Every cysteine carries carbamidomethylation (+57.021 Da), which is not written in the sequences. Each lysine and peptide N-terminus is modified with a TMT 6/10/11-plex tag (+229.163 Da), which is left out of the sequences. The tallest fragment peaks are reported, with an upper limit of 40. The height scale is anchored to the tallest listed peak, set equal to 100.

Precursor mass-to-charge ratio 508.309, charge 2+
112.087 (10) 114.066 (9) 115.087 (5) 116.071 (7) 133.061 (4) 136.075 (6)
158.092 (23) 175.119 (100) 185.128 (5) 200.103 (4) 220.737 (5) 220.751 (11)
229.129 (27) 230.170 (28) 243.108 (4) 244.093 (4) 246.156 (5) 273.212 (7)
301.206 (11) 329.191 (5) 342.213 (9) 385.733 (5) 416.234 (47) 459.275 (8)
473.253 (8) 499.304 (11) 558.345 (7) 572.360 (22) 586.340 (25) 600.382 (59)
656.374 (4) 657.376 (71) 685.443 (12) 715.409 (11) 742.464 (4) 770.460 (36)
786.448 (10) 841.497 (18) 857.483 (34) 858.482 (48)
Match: ADGLALAR (0.99)
Chemical formula: C41[13C]4H79N12[15N]O13
Theoretical neutral mass: 1014.6025 Da
Marked peaks: imm. R-NH3 (112.087); y1-NH3 (158.092); y1 (175.119); internal-LA (185.128); y2-NH3 (229.129); tag ion (230.170); y2 (246.156); a1 (273.212); b1 (301.206); y3-NH3 (342.213); b2 (416.234); b3 (473.253); precursor-H2O²⁺ (499.304); a4 (558.345); b4 (586.340); y6 (600.382); b5 (657.376); y7 (715.409); a6 (742.464); b6 (770.460); b7 (841.497)

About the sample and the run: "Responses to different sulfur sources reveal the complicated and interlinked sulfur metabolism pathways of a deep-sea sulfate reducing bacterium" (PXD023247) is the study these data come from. The sample under study is from Oceanidesulfovibrio marinus. Recorded for this sample: run type: fraction series; strain: CS1; material: cells. The proteins had been digested by trypsin. For these measurements the instrument was Q Exactive Plus and fragmentation was done by HCD.